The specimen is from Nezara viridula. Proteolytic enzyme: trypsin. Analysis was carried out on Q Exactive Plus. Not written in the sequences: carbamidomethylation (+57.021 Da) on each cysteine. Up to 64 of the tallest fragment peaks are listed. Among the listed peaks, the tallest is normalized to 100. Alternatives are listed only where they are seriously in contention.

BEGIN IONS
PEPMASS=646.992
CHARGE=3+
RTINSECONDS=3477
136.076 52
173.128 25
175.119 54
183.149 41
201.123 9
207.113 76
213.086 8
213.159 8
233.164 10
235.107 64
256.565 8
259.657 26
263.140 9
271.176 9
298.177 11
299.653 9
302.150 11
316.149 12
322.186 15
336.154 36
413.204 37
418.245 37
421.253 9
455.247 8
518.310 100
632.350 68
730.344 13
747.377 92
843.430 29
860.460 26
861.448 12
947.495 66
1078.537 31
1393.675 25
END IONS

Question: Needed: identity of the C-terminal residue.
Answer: Arginine [R].

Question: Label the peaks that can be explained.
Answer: 175.119 = y1 +R, 322.186 = y2 +F, 421.253 = y3 +V, 518.310 = y4 +P, 259.657 = y4²⁺, 632.350 = y5 +N, 747.377 = y6 +D, 860.460 = y7 +L, 947.495 = y8 +S, 1078.537 = y9 +M, 1393.675 = y12 +SDL, 235.107 = b2 +AY, 336.154 = b3 +T, 730.344 = b7-H2O, 843.430 = b8-H2O, 207.113 = a2, 173.128 = int(IS-CO), 201.123 = int(IS), 298.177 = int(PIS), 316.149 = int(ISD), 413.204 = int(PISD), 136.076 = imm Y

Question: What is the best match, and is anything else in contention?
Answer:
1. AYTPISDLMSLDNPVFR | almost certain, 99%

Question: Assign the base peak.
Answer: Ion y4 is the peak at m/z 518.310: the last 4 residues (PVFR), charge 1+.